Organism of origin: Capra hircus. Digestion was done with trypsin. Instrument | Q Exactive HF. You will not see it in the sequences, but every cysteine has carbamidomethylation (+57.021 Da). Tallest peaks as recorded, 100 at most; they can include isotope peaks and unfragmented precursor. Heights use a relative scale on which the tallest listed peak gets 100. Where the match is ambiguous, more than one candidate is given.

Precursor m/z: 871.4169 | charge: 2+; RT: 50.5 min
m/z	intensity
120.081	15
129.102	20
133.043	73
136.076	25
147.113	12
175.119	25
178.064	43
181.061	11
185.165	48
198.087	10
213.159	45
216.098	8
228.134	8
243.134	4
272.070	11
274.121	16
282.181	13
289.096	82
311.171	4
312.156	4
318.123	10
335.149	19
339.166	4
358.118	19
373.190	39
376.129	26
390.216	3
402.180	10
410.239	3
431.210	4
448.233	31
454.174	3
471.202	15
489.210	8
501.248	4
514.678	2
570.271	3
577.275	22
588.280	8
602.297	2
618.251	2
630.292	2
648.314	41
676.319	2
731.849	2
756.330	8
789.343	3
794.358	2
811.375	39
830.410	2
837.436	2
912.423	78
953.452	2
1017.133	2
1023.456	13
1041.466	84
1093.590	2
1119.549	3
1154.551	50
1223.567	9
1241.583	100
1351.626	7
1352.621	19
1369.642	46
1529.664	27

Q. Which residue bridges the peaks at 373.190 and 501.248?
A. The residue matching the gap of 128.058 is glutamine (Q), residue mass 128.059.

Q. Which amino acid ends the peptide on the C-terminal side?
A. Arginine [R].

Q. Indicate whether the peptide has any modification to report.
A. No, nothing to report.

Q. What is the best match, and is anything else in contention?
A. VLCQSLETYAELCR
Probability: 99%

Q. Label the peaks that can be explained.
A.
ion	m/z
imm(C(cam))	133.043
imm(Y)	136.076
y1	175.119
a2	185.165
internal QS-H2O	198.087
b2	213.159
internal QS	216.098
internal LE	243.134
internal LC	274.121
internal CQ	289.096
y2-NH3	318.123
y2	335.149
internal CQS-H2O	358.118
b3	373.190
internal CQS	376.129
internal LCQ	402.180
y3-NH3	431.210
y3	448.233
internal LCQS	489.210
b4	501.248
b5-H2O	570.271
y4	577.275
b5	588.280
y5	648.314
y11-H2O++	676.319
y12-H2O++	756.330
y6	811.375
b7	830.410
y7	912.423
y8-H2O	1023.456
y8	1041.466
y9	1154.551
y10-H2O	1223.567
y10	1241.583
y11-H2O	1351.626
y11-NH3	1352.621
y11	1369.642
y12	1529.664